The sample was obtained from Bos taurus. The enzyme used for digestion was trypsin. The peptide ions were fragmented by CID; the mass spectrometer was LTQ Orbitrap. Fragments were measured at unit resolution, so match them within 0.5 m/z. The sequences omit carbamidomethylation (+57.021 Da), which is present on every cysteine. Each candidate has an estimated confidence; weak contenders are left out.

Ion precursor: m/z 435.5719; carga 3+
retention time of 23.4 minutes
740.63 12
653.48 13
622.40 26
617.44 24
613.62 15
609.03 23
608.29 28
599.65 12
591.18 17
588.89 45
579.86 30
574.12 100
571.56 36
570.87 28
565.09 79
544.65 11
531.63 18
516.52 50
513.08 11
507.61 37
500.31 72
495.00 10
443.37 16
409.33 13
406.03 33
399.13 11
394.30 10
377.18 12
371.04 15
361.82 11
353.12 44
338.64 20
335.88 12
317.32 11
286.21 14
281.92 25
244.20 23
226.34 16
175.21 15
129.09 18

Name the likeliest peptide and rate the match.
ASDYKSAHKGLK
Confidence: firm

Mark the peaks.
y1-H2O 129.09
y3 317.32
b7-H2O 2+ 353.12
y7 2+ 371.04
b9 2+ 495.00
y9 2+ 516.52
b5 or y10-H2O 2+ 565.09
b11-H2O 2+ 570.87
y10 2+ 574.12
b11 2+ 579.86
y11 2+ 617.44
y6 653.48
y7 740.63

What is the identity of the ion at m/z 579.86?
What appears at m/z 579.86 is b11 2+, namely the first 11 residues (ASDYKSAHKGL), charge 2+.

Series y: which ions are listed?
y3, y6, y7, y9, y10 and y11.